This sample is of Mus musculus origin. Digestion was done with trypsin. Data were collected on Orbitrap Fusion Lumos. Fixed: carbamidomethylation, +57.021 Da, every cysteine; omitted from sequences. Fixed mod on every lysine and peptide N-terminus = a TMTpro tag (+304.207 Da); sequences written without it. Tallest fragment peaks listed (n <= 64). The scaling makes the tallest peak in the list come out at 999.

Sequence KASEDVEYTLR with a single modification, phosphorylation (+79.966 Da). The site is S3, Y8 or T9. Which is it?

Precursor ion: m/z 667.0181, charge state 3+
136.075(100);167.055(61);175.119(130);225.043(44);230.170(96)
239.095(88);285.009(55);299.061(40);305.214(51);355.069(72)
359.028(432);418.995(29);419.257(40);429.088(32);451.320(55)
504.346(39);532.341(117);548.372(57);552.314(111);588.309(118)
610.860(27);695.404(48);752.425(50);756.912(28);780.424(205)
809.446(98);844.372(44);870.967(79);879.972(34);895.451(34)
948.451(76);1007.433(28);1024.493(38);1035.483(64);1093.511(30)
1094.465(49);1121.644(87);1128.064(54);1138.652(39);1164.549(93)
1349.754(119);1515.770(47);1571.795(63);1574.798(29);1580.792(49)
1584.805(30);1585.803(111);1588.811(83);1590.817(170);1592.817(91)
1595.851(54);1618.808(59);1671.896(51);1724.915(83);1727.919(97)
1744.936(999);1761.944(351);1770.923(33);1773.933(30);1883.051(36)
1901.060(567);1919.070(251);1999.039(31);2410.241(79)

The evidence from y4+ at 552.314, y6+ at 780.424 and y8+ at 1024.493 fits S3 and not Y8. The ions y4+ at 552.314, y6+ at 780.424 and y8+ at 1024.493 fit S3 and not T9. KAS(+79.97)EDVEYTLR, with S3 as the site.

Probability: 0.99
What each peak is: immonium Y (136.075), y1+ (175.119), cleaved tag (305.214), y4+ (552.314), b6-H3PO4++ (610.860), b8-H3PO4++ (756.912), y6+ (780.424), y7+ (895.451), y8+ (1024.493), y9-H3PO4+ (1093.511), b5-H3PO4+ (1121.644), y10-H3PO4+ (1164.549), b7-H3PO4+ (1349.754), parent+ (1999.039)